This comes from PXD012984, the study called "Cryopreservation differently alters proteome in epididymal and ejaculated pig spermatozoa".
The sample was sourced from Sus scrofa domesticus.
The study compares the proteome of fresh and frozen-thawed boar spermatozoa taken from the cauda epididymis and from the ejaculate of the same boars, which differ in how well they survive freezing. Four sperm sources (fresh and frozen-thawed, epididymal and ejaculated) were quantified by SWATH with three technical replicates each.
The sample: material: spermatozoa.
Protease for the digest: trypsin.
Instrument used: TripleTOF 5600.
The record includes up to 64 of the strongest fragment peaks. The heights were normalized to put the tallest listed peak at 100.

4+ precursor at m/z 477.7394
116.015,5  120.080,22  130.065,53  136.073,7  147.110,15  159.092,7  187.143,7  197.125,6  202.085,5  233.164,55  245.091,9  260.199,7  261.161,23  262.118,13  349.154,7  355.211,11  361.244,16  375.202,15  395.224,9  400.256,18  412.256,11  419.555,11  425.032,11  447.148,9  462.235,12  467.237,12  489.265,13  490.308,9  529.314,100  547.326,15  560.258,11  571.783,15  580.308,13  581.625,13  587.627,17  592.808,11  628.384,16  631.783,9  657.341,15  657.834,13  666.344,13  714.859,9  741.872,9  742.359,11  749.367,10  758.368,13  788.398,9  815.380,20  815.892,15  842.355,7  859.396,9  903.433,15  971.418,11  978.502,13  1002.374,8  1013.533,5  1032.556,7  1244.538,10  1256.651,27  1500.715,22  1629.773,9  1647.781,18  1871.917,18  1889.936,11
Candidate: IFNSDGPQKDC[Carbamidomethyl]VWTIK (99%)
PTMs: carbamidomethylation on C11
Chemical formula: C85H130N22O26S
Precursor mass error: +2.0 ppm
Explained intensity: 57%
Bonds covered: 10 of 15
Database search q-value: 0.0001
Fragment assignments: 529.314 -> y4-H2O | 233.164 -> a2 | 1256.651 -> y10-H2O | 261.161 -> b2 | 120.080 -> Imm-F | 815.380 -> y14-H2O++ | 1647.781 -> y14 | 361.244 -> y3 | 628.384 -> y5-H2O | 375.202 -> b3 | 657.341 -> y11-H2O++ | 147.110 -> y1 | 547.326 -> y4 | 815.892 -> y14-NH3++ | 903.433 -> y7-H2O | 657.834 -> y11-NH3++ | 262.118 -> internal-FN | 580.308 -> y9-H2O++ | 666.344 -> y11++ | 758.368 -> y13-H2O++ | 462.235 -> b4 | 1244.538 -> b11-H2O | 631.783 -> b11++ | 714.859 -> y12-H2O++ | 859.396 -> b8 | 1629.773 -> y14-H2O | 159.092 -> Imm-W | 260.199 -> y2 | 349.154 -> internal-FNS | 202.085 -> internal-NS